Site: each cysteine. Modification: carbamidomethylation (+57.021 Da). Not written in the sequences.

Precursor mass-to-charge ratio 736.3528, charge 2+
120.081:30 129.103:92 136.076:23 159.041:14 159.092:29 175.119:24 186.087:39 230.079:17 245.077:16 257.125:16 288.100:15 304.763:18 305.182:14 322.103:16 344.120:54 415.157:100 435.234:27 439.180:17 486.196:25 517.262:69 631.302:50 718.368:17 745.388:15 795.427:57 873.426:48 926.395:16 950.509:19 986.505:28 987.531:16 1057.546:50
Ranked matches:
1) [Carbamyl]-DANAALEINPDSAK 90%
PTMs: carbamylation on the N-terminus; Molecular formula: C60H98N18O25; Intensity explained: 64%; Bond coverage: 9 of 13; Precursor neutral mass: 1470.691 Da
Assigned peaks:
mz,ion
129.10,y1-H2O
159.04,b1
186.09,int(AN)
230.08,b2
257.13,int(ANA)
305.18,y3
344.12,b3
415.16,b4
486.20,b5
517.26,y5
631.30,y6
873.43,y8
986.51,y9
1057.55,y10

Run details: Proteolysis: trypsin. Instrument = Q Exactive.